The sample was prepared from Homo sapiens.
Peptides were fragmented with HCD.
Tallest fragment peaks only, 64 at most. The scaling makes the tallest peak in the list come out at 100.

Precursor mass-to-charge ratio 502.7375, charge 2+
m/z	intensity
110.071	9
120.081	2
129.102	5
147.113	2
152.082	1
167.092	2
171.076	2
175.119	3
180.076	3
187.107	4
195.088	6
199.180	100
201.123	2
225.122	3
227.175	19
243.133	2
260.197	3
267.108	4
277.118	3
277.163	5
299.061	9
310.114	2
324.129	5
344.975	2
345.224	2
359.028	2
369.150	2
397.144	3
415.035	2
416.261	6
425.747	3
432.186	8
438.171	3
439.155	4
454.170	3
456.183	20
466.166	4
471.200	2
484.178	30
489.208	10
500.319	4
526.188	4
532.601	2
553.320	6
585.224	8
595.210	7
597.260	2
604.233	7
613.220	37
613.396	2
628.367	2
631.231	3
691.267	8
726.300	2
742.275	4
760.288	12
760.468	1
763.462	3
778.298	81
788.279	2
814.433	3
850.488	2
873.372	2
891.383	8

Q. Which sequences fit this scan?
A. LISSDGHEF [0.99]

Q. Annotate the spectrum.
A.
* 110.071 = immonium H
* 120.081 = immonium F
* 167.092 = internal GH-CO
* 195.088 = internal GH
* 199.180 = a2
* 201.123 = internal IS
* 227.175 = b2
* 267.108 = internal HE
* 277.118 = y2-H2O
* 310.114 = internal DGH
* 324.129 = internal GHE
* 397.144 = internal SDGH
* 432.186 = y3
* 439.155 = internal DGHE
* 471.200 = y4-H2O
* 489.208 = y4
* 604.233 = y5
* 691.267 = y6
* 760.288 = y7-H2O
* 778.298 = y7
* 873.372 = y8-H2O
* 891.383 = y8

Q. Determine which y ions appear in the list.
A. y3, y4, y5, y6, y7 and y8.

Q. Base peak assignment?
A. m/z 199.180, ion a2, the first 2 residues (LI), charge 1+, minus CO.

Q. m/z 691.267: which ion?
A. The peak at m/z 691.267 is the ion y6, which here means the last 6 residues (SDGHEF), charge 1+.

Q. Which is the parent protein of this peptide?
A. Elongin-C (ELOC, Q15369), residues 21 to 29.